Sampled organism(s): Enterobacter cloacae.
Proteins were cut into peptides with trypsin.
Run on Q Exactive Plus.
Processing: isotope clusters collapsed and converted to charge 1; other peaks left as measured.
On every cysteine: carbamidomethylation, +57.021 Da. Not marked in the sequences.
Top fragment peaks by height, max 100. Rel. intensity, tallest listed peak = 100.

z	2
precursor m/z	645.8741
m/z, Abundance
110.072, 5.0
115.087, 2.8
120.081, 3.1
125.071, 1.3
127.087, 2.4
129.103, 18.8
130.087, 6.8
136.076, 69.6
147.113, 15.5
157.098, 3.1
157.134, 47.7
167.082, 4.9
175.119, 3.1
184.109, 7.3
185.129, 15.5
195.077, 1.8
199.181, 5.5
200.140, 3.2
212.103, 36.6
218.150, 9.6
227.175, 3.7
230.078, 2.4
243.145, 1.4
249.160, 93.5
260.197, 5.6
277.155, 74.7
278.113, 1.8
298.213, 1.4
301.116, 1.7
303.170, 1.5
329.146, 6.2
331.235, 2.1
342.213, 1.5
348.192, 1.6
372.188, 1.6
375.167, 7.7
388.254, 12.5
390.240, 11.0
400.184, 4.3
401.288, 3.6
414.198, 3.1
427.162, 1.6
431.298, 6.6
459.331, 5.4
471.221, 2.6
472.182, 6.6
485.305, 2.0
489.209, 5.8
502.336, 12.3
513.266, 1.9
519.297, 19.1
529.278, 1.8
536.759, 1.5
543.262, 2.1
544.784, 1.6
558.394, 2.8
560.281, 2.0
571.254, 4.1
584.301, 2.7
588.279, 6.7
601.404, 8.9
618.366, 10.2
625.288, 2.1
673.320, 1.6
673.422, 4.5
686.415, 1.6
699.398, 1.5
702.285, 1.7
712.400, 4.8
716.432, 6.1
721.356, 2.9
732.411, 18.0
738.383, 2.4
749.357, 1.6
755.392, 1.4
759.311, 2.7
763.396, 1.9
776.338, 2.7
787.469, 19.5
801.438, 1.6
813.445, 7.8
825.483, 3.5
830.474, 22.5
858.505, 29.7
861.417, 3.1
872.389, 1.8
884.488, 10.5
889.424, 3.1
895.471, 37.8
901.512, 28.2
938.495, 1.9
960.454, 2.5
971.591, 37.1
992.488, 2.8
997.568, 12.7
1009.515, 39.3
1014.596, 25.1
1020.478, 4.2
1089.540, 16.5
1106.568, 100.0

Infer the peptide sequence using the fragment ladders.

The precursor sits at m/z 645.8741 with charge 2+, so the neutral mass is 1289.734 Da.

Reading the y ions from the C-terminus, with water plus a proton (19.018) as the start:
y1 147.113: +128.095 = K
y2 260.197: +113.084 = L/I
y3 431.298: +171.101 = K(+43.01)
y4 502.336: +71.038 = A
y5 601.404: +99.068 = V
y6 716.432: +115.028 = D
y7 830.474: +114.042 = N
y8 901.512: +71.038 = A
y9 1014.596: +113.084 = L/I
Remaining mass between the last y ion and MH+: 276.14 = a mass that would fit L/I + Y

Reading from the N-terminal end, the b series starts at a proton (1.007):
b2 277.155: +276.148 = a mass that would fit L/I + Y
b3 390.240: +113.085 = L/I

Reading, N- to C-terminus: [276.148 Da]LANDVAK(carb)LK (unresolved stretches are given as masses). Mass does not tell L from I, so L stands for either.

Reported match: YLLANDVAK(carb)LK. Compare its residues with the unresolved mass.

276.148 = YL (calculated 276.147)
The peptide's calculated mass is 1289.734 Da.

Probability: 0.90
Identified fragments: a2 249.160, b2 277.155, immonium Y 136.076, y8 901.512, y9 1014.596, y7 830.474, y1-H2O 129.103, y1 147.113, y9-NH3 997.568, y4 502.336, b3 390.240, y8-NH3 884.488, y5 601.404, y7-NH3 813.445, y1-NH3 130.087, y3 431.298, NDV internal 329.146, y6 716.432, y2 260.197, ANDV internal 400.184, LAND internal 414.198, y4-NH3 485.305, AND internal 301.116, b6-NH3 673.320, VAK(carb) internal 342.213, y6-NH3 699.398, LLA internal 298.213